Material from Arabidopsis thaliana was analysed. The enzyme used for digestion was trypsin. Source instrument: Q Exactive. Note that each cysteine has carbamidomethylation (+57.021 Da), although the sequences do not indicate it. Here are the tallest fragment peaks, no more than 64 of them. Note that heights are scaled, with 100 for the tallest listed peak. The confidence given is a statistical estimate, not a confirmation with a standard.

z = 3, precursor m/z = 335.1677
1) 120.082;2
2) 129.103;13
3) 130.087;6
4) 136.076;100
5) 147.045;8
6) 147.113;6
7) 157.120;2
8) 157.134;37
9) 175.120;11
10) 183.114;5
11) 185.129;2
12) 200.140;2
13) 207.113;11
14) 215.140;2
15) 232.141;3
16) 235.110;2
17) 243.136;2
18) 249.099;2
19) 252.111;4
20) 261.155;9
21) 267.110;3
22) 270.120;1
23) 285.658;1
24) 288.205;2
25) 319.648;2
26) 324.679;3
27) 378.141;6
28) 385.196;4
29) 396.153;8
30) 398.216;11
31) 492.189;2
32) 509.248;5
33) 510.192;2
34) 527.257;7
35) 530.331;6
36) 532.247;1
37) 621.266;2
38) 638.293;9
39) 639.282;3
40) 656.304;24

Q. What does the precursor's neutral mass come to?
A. Subtract 1.00728 from the m/z and multiply the result by 3: 1002.481 Da.

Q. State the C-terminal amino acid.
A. Lysine (K)

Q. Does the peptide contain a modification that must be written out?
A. No, there is none to report.

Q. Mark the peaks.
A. 129.103 is y1-H2O, 130.087 is y1-NH3, 136.076 is Imm-Y, 147.113 is y1, 157.134 is AI-CO internal, 185.129 is AI internal, 207.113 is a2, 215.140 is IE-CO internal, 235.110 is b2, 243.136 is IE internal, 249.099 is EH-H2O internal, 252.111 is HN internal, 261.155 is y2, 267.110 is EH internal, 319.648 is y5-H2O²⁺, 378.141 is EEH-H2O internal, 385.196 is y6²⁺, 396.153 is EEH internal, 398.216 is y3, 509.248 is y4-H2O, 510.192 is EEHN internal, 527.257 is y4, 638.293 is y5-H2O, 639.282 is y5-NH3, 656.304 is y5

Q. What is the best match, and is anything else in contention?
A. YAIEEHNK
Conf.: 99%
Runners-up: nothing close

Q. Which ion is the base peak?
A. The peak at m/z 136.076 is the ion Imm-Y, which here means the immonium ion of tyrosine.

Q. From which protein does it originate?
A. Cysteine proteinase inhibitor 4 (CYS4, Q84WT8), residues 49 to 56; number of other genes with the same peptide: 1.